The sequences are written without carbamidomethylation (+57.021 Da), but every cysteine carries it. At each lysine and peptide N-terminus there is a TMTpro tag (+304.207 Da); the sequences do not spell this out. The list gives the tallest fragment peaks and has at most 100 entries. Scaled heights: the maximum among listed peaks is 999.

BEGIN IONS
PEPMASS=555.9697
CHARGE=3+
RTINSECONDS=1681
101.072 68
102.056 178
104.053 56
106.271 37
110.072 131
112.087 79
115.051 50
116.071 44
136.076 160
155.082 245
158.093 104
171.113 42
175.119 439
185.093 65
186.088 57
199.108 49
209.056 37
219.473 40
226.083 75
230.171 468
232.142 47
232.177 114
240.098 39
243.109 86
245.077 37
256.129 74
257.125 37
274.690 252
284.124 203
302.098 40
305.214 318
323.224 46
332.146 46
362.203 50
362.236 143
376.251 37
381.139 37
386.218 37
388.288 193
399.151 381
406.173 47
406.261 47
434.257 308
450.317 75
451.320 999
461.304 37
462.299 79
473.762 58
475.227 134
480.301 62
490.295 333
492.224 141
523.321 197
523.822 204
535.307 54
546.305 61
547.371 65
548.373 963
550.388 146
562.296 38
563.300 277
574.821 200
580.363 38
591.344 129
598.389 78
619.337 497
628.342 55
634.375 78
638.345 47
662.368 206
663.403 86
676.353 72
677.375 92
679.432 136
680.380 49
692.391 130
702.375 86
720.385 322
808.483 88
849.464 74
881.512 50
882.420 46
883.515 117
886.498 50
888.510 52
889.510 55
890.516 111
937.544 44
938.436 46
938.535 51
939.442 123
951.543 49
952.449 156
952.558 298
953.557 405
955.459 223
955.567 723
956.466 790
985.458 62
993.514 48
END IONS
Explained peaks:
mz,ion
451.320,y1+ +K
548.373,y2+ +P
274.690,y2++
663.403,y3+ +D
849.464,y5+ +GE
473.762,y6++ +P
362.236,b1+ +G
490.295,b2+ +Q
619.337,b3+ +E
720.385,b4+ +T
702.375,b4-H2O+
462.299,a2+
591.344,a3+
692.391,a4+
256.129,TPG internal
284.124,PGE internal
302.098,GED internal
399.151,PGED internal
101.072,Imm-Q
102.056,Imm-E
305.214,whole tag
Proposed peptide: GQETPGEDPK
Posterior probability: 0.99
Elemental formula: C59[13C]14H118N14[15N]4O25
Intensity explained: 36%
Cleavages seen: 8 of 9
Precursor neutral mass: 1664.887 Da

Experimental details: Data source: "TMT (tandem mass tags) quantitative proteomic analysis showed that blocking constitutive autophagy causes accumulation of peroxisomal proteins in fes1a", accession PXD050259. In terms of species, the sample is from Arabidopsis thaliana. The study asks how autophagy contributes to acquired thermotolerance in Arabidopsis lacking the HSP70 co-chaperone FES1a. atg7 and atg7 fes1a seedlings were heat-acclimated, exposed to lethal heat stress and allowed to recover for 24 h, with unstressed seedlings as controls, in three biological replicates. Proteomes were compared by TMT quantitative proteomics. Conditions of this sample: material: seedlings; medium: MS solid medium. Peptides were generated by digestion with trypsin. The instrument was Q Exactive HF, and the fragmentation method was HCD.